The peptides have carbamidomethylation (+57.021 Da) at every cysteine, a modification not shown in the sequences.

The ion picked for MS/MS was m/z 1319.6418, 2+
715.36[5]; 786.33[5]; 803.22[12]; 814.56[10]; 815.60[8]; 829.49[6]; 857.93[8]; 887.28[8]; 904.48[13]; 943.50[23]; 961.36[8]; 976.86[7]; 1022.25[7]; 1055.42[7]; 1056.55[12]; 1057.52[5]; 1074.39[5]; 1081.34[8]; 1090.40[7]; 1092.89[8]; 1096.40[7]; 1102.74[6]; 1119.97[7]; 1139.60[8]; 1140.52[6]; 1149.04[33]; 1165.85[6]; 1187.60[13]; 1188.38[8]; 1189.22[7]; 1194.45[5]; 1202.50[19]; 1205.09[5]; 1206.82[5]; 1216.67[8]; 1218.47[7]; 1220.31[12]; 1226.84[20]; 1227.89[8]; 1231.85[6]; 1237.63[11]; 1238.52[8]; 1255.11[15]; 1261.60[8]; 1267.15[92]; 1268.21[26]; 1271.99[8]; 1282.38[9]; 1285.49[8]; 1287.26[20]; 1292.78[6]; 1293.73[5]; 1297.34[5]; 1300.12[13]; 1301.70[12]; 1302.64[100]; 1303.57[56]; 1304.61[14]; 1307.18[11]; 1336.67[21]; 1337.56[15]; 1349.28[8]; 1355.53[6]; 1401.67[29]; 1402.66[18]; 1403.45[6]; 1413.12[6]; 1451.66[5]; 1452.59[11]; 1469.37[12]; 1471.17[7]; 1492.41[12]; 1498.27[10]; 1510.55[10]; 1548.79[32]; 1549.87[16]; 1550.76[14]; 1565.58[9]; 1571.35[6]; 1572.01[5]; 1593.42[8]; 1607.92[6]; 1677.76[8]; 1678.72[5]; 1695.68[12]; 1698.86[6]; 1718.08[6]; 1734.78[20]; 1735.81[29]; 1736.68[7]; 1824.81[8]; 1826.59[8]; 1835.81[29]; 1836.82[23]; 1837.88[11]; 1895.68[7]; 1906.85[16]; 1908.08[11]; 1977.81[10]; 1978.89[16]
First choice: DAGVGFNAATGEFVN[Deamidated]MIEAGIIDPTK
Posterior probability: 0.98
Also possible: none
Mods: deamidation on N15
Molecular formula: C116H180N28O40S
Theoretical neutral mass: 2637.2632 Da
Explained intensity: 48%
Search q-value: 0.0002
Stretches of unproven order: D1-A2, G3-V4, G5-N7, G20-K26
Fragment annotation: 814.56 y8 | 943.50 y9 +E | 1056.55 y10 +I | 1187.60 y11 +M | 1302.64 y12 +N[Deamidated] | 1401.67 y13 +V | 1548.79 y14 +F | 1734.78 y16 +GE | 1835.81 y17 +T | 1906.85 y18 +A | 1977.81 y19 +A | 1149.04 y22 2+ +GFN | 1226.84 y24 2+ +GV | 803.22 b9 | 904.48 b10 +T | 961.36 b11 +G | 1090.40 b12 +E | 1237.63 b13 +F | 1336.67 b14 +V | 1451.66 b15 +N[Deamidated] | 1695.68 b17 +MI | 1824.81 b18 +E | 1895.68 b19 +A | 715.36 b8-NH3 | 786.33 b9-NH3 | 887.28 b10-NH3 | 1565.58 b16-NH3 | 1677.76 y15 or b17-H2O | 1057.52 y10 13C | 1238.52 b13 13C | 1303.57 y12 13C | 1337.56 b14 13C | 1402.66 y13 13C | 1549.87 y14 13C | 1836.82 y17 13C

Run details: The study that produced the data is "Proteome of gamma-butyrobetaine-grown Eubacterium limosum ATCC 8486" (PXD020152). Species: Eubacterium limosum. The peptides come from proteins digested with trypsin. Note that the instrument was Orbitrap Fusion. Fragment masses are of low resolution, good to about 0.5 m/z.